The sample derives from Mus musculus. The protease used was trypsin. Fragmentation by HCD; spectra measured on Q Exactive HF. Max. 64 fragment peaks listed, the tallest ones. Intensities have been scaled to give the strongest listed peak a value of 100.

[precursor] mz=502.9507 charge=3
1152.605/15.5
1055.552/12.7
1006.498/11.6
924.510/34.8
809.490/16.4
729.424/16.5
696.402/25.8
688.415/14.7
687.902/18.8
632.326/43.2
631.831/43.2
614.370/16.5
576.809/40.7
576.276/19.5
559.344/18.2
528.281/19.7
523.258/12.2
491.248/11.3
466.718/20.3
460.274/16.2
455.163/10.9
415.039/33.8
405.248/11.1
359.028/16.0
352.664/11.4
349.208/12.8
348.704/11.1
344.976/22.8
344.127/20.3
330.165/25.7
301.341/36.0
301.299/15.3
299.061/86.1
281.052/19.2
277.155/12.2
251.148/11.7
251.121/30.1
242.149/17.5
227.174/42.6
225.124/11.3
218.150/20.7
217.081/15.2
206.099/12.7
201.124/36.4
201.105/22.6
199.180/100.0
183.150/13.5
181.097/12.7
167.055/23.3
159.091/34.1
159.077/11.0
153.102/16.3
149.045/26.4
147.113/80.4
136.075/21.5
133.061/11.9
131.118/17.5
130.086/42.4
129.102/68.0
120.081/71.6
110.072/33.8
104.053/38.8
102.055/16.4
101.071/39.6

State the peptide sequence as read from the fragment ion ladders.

The precursor's neutral mass is 1505.830 Da, given m/z 502.9507 and charge 3+.

y series, reading in from the C-terminus, initial value water plus a proton (19.018):
y1 147.113: +128.095 = K
y2 218.150: +71.037 = A
y4 460.274: +242.124 = a gap that fits E + L/I, or K + N (order open)
y5 559.344: +99.070 = V
y6 696.402: +137.058 = H
y7 809.490: +113.088 = L/I
y8 924.510: +115.020 = D
y9 1055.552: +131.042 = M
y10 1152.605: +97.053 = P
From the last y ion to the whole peptide (MH+): 354.23 = an unresolved gap

Combined: {354.23}PMDLHV{242.124}AK. These steps give only the mass of each gap. L = Leu or Ile.

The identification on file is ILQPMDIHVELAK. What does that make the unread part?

- ILQ: calculated 354.227, observed 354.23
- EL: calculated 242.127, observed 242.124
Peptide mass: 1505.828 Da (calculated).

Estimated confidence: 99%
Assignments: 147.113 y1, 218.150 y2, 460.274 y4, 559.344 y5, 696.402 y6, 348.704 y6^2+, 809.490 y7, 405.248 y7^2+, 924.510 y8, 1055.552 y9, 528.281 y9^2+, 1152.605 y10, 576.809 y10^2+, 227.174 b2, 129.102 y1-18, 130.086 y1-17, 201.124 y2-17, 631.831 y11-18^2+, 632.326 y11-17^2+, 199.180 a2, 242.149 int LQ, 251.148 int IH, 344.127 int PMD, 101.071 imm. Q, 102.055 imm. E, 104.053 imm. M, 110.072 imm. H